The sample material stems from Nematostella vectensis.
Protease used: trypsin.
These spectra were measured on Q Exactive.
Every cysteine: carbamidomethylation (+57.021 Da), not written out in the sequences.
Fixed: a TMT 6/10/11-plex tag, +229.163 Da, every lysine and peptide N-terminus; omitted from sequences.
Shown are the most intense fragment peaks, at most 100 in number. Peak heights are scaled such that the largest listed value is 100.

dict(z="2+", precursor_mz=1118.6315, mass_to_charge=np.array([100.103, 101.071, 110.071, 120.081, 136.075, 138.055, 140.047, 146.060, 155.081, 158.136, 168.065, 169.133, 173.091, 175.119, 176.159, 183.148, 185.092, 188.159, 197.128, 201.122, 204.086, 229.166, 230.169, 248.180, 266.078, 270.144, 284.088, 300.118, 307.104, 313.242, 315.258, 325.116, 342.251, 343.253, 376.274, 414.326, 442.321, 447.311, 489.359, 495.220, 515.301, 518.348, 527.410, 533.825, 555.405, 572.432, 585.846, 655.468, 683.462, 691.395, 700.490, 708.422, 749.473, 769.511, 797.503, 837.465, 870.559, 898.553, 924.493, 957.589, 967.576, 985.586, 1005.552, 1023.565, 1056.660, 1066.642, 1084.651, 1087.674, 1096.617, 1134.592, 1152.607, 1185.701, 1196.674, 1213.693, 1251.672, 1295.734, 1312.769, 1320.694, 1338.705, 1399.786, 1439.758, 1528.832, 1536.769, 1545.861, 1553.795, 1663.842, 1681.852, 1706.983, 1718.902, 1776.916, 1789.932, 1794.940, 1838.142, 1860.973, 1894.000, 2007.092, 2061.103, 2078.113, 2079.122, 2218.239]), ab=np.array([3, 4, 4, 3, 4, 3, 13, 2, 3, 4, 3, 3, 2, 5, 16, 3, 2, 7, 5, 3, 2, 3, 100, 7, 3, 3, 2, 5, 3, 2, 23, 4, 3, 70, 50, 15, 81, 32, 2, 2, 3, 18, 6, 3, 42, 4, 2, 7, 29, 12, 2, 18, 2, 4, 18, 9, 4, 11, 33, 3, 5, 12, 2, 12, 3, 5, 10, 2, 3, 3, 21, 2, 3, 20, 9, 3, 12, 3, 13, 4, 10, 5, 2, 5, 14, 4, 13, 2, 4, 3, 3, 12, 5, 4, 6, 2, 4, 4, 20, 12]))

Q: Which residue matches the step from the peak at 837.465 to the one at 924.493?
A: The gap is 87.028, which matches serine (S), residue mass 87.032.

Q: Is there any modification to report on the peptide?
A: Affirmative: oxidation to kynurenine on W13.

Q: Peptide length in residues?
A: Its length is 16 residues.

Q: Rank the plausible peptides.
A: LVIQNTSVEVSEW[Trp->Kynurenin]AAK (90%)

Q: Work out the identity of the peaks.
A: 101.071 is imm(Q) | 230.169 is whole tag | 315.258 is a(1) | 343.253 is b(1) | 376.274 is y(1) | 414.326 is a(2) | 442.321 is b(2) | 447.311 is y(2) | 518.348 is y(3) | 527.410 is a(3) | 555.405 is b(3) | 655.468 is a(4) | 683.462 is b(4) | 691.395 is y(4)-NH3 | 708.422 is y(4) | 769.511 is a(5) | 797.503 is b(5) | 837.465 is y(5) | 870.559 is a(6) | 898.553 is b(6) | 924.493 is y(6) | 957.589 is a(7) | 967.576 is b(7)-H2O | 985.586 is b(7) | 1005.552 is y(7)-H2O | 1023.565 is y(7) | 1056.660 is a(8) | 1066.642 is b(8)-H2O | 1084.651 is b(8) | 1134.592 is y(8)-H2O | 1152.607 is y(8) | 1185.701 is a(9) | 1196.674 is b(9)-NH3 | 1213.693 is b(9) | 1251.672 is y(9) | 1295.734 is b(10)-NH3 | 1312.769 is b(10) | 1320.694 is y(10)-H2O | 1338.705 is y(10) | 1399.786 is b(11) | 1439.758 is y(11) | 1528.832 is b(12) | 1536.769 is y(12)-NH3 | 1553.795 is y(12) | 1663.842 is y(13)-H2O | 1681.852 is y(13) | 1718.902 is b(13) | 1776.916 is y(14)-H2O | 1789.932 is b(14) | 1794.940 is y(14) | 1860.973 is b(15) | 1894.000 is y(15)

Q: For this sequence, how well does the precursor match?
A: Calc. m/z 1118.6331, error -1.4 ppm.

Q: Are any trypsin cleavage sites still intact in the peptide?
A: No site was missed.

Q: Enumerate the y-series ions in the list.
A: y1, y2, y3, y4, y5, y6, y7, y8, y9, y10, y11, y12, y13, y14 and y15.